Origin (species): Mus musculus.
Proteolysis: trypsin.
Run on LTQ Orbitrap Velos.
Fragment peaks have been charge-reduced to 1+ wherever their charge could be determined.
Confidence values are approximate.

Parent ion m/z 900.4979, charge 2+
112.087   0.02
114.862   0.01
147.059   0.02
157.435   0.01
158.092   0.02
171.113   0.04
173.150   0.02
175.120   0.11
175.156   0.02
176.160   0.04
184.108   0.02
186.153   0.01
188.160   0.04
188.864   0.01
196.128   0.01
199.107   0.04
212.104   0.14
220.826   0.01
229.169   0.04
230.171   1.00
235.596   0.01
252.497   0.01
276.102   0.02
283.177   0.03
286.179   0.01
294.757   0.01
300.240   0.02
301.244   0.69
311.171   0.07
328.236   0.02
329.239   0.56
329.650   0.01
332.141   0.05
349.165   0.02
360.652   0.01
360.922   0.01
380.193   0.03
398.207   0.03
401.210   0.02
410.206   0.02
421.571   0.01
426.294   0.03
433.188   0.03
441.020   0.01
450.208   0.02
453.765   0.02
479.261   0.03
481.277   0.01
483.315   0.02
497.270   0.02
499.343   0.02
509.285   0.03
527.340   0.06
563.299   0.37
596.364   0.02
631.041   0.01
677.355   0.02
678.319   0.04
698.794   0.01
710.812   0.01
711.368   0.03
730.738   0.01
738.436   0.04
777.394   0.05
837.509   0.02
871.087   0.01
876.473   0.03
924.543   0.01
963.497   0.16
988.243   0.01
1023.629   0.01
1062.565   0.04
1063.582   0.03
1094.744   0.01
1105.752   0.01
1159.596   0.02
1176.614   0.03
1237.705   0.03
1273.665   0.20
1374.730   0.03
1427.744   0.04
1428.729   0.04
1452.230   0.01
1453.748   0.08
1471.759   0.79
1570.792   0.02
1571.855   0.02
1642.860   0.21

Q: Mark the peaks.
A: 112.09: imm. R-NH3 | 158.09: y(1)-NH3 | 171.11: internal PT-CO | 175.12: y(1) | 184.11: internal PN-CO | 199.11: internal PT | 212.10: internal PN | 230.17: tag ion | 276.10: internal TC[+71.0371] | 286.18: internal VSV | 301.24: a(1) | 311.17: internal PNV | 329.24: b(1) | 332.14: y(2)-NH3 | 349.17: y(2) | 398.21: internal PNVS | 410.21: internal PTPN | 426.29: b(2) | 433.19: y(3)-NH3 | 450.21: y(3) | 499.34: a(3) | 527.34: b(3) | 563.30: y(4) | 678.32: y(5) | 738.44: b(5) | 777.39: y(6) | 837.51: b(6) | 876.47: y(7) | 924.54: b(7) | 963.50: y(8) | 1062.57: y(9) | 1159.60: y(10)-NH3 | 1176.61: y(10) | 1237.71: b(10) | 1273.67: y(11) | 1374.73: y(12) | 1453.75: y(13)-H2O | 1471.76: y(13)

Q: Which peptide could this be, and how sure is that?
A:
  [+229.1629]-VPTPNVSVVDLTC[+71.0371]R [very strong]

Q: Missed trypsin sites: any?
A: It has none.

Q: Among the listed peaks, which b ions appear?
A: b1, b2, b3, b5, b6, b7 and b10.

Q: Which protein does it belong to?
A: Glyceraldehyde-3-phosphate dehydrogenase, testis-specific (Gapdhs, Q64467), residues 339 to 352 (other genes whose proteins hold it: 3).

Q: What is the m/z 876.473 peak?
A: Ion y(7) is the peak at m/z 876.473: the last 7 residues (VVDLTCR), charge 1+.